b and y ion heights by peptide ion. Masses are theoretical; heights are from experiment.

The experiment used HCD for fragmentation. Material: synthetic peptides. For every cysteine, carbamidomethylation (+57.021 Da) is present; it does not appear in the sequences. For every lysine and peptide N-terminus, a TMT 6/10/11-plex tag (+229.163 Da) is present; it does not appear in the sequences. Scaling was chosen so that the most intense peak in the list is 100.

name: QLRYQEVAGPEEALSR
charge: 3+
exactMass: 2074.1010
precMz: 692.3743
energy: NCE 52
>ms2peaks
175.119: 77 <y1>;
262.151: 16 <y2>;
314.211: 15 <b3²⁺>;
358.229: 100 <b1>;
375.235: 8 <y3>;
395.742: 4 <b4²⁺>;
401.209: 2 <y7²⁺>;
446.272: 33 <y4>;
459.772: 10 <b5²⁺>;
471.313: 34 <b2>;
524.293: 39 <b6²⁺>;
573.827: 20 <b7²⁺>;
575.315: 14 <y5>;
579.293: 1 <y11²⁺>;
609.346: 10 <b8²⁺>;
627.414: 3 <b3>;
637.856: 16 <b9²⁺>;
704.357: 7 <y6>;
750.904: 2 <b11²⁺>;
790.477: 6 <b4>;
801.410: 3 <y7>;
858.432: 4 <y8>;
859.447: 2 <y15²⁺>;
918.536: 2 <b5>;
929.469: 4 <y9>;
1028.537: 2 <y10>;
1047.578: 5 <b6>;
1146.647: 2 <b7>;
1217.684: 2 <b8>;
1274.705: 2 <b9>

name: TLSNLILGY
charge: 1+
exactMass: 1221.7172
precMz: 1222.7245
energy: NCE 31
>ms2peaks
331.218: 10 <b1>;
444.302: 13 <b2>;
531.334: 14 <b3>;
645.377: 53 <b4>;
758.461: 100 <b5>;
871.545: 89 <b6>;
984.629: 41 <b7>;
1041.651: 14 <b8>

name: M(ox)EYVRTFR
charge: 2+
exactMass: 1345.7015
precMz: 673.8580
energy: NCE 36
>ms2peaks
175.119: 100 <y1>;
322.187: 16 <y2>;
377.206: 8 <b1>;
421.238: 13 <y6²⁺>;
423.235: 19 <y3>;
462.744: 5 <b5²⁺>;
485.759: 8 <y7²⁺>;
506.248: 6 <b2>;
513.268: 8 <b6²⁺>;
579.336: 6 <y4>;
586.802: 5 <b7²⁺>;
669.312: 5 <b3>;
678.405: 9 <y5>;
768.380: 7 <b4>;
841.468: 18 <y6>;
970.510: 32 <y7>

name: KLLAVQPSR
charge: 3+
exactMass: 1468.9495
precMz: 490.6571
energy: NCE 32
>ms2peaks
175.119: 35 <y1>;
294.218: 24 <b1²⁺>;
350.760: 34 <b2²⁺>;
359.204: 16 <y3>;
407.302: 53 <b3²⁺>;
442.820: 50 <b4²⁺>;
487.262: 10 <y4>;
492.355: 49 <b5²⁺>;
556.384: 100 <b6²⁺>;
586.331: 16 <y5>;
587.428: 3 <b1>;
604.910: 2 <b7²⁺>;
648.426: 22 <b8²⁺>;
700.512: 2 <b2>;
770.452: 20 <y7>;
883.536: 14 <y8>;
983.702: 6 <b5>;
1111.760: 5 <b6>